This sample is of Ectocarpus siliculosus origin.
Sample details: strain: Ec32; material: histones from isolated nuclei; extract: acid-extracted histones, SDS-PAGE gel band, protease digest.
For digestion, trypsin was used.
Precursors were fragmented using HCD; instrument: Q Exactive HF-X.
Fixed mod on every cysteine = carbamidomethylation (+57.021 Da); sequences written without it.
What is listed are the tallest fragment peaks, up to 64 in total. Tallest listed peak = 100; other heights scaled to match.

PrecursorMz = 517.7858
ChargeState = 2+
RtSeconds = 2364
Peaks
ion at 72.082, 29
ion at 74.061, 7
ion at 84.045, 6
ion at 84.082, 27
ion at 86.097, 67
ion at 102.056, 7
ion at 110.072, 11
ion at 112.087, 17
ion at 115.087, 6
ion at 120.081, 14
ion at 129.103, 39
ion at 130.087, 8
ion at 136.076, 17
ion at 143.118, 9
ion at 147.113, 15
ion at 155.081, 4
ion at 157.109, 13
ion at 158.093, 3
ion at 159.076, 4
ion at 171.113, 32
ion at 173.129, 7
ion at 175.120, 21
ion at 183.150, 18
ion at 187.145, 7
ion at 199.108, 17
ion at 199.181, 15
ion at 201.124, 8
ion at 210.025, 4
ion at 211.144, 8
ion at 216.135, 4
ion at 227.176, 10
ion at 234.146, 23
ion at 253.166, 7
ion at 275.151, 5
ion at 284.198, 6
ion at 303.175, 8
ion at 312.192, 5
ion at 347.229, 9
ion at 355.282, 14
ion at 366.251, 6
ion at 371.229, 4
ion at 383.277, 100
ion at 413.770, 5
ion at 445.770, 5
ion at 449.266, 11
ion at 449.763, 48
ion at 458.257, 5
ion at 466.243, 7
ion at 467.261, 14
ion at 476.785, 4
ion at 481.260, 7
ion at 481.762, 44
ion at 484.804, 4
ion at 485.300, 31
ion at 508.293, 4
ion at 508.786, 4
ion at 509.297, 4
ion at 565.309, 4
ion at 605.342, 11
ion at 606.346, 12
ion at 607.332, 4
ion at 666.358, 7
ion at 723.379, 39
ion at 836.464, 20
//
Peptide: TPLGTVYQR
Conf.: 99%
Error: +1.4 ppm | Matched intensity: 38% | Backbone bonds with an ion: 8 of 8 | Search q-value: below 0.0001 | Source protein: Imm downregulated 23 (Esi_0085_0010, D7G7Q2) | Location: 184-192 | Observed mass: 1033.557 Da | Residues whose order the peaks leave open: none
Ion assignments:
- 72.082: Imm-V
- 74.061: a1
- 84.045: Imm-Q-NH3
- 86.097: Imm-L/I
- 112.087: Imm-R-NH3
- 136.076: Imm-Y
- 157.109: y1-H2O
- 158.093: y1-NH3
- 171.113: a2
- 175.120: y1
- 199.108: b2
- 284.198: a3
- 303.175: y2
- 312.192: b3
- 371.229: internal-LGTV
- 458.257: y8-H2O 2+
- 466.243: y3
- 467.261: y8 2+
- 508.786: parent-H2O 2+
- 565.309: y4
- 666.358: y5
- 723.379: y6
- 836.464: y7